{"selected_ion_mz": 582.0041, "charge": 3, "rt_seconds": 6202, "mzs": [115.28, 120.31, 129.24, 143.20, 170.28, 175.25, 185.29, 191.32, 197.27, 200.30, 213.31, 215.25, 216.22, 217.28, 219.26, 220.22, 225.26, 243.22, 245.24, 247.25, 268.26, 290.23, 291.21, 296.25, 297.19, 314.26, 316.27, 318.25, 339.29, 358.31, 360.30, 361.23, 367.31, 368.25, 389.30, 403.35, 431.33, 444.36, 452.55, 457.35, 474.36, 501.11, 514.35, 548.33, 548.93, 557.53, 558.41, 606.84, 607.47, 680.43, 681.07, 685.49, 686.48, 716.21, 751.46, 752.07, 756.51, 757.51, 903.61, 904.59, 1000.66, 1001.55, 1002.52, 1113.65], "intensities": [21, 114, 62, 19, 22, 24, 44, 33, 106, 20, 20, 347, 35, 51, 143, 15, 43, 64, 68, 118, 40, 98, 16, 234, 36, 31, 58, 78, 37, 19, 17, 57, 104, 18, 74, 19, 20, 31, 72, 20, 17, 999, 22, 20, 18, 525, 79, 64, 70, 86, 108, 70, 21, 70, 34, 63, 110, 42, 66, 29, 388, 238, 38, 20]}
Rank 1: EIAAFVLPFAKPVWR, firm, 99%
Elemental formula: C87H130N20O18
Intensity explained: 68%
Cleavages seen: 10 of 14
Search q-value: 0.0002
From protein: Adenylosuccinate synthetase (purA, A0ABU5LM32)
Order not shown by the fragments: E1-I2, F5-V6, K11-V13
Peak annotations:
175.25 y1+
361.23 y2+
685.49 y5+
756.51 y6+
903.61 y7+
452.55 y7++
1000.66 y8+
501.11 y8++
1113.65 y9+
680.43 y11++
716.21 y12++
751.46 y13++
243.22 b2+
314.26 b3+
225.26 b2-H2O+
296.25 b3-H2O+
367.31 b4-H2O+
514.35 b5-H2O+
215.25 a2+
557.53 y9++ or y4+
120.31 F immonium
368.25 b4-H2O+ isotope
686.48 y5+ isotope
757.51 y6+ isotope
904.59 y7+ isotope
1001.55 y8+ isotope

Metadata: Species in the dataset: Rhizobium sp. Leaf68 and Sphingomonas sp. Leaf257. Proteins were proteolysed with trypsin. Instrument: Orbitrap Fusion, HCD. Expect fragment mass errors of up to 0.5 m/z.